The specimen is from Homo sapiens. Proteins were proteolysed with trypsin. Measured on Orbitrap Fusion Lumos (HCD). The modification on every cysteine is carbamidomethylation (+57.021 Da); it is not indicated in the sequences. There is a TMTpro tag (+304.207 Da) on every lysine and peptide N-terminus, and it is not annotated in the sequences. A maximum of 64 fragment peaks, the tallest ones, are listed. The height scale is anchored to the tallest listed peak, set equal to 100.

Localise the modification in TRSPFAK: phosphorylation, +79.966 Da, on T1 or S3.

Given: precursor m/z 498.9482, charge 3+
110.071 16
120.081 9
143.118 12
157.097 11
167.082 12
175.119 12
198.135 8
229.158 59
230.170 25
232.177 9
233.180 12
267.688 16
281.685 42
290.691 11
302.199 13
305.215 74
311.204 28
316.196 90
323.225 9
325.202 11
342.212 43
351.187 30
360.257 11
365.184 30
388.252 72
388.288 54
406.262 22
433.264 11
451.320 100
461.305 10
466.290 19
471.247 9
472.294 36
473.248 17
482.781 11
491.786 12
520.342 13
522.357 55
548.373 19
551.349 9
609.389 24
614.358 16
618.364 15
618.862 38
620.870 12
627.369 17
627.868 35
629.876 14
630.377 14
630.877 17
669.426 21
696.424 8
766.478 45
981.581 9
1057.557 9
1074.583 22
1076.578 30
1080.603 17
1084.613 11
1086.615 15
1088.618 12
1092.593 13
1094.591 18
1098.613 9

The fragment evidence, b2^2 at 281.685 and b1 at 406.262, agrees with S3 but not with T1. With the modification at S3, the peptide reads TRS[Phospho]PFAK.

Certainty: near certain
Assignments:
120.081 → immonium F
281.685 → b2^2
305.215 → cleaved tag
316.196 → b3-H3PO4^2
365.184 → b3^2
406.262 → b1
451.320 → y1
466.290 → precursor-H3PO4^3
522.357 → y2
669.426 → y3
766.478 → y4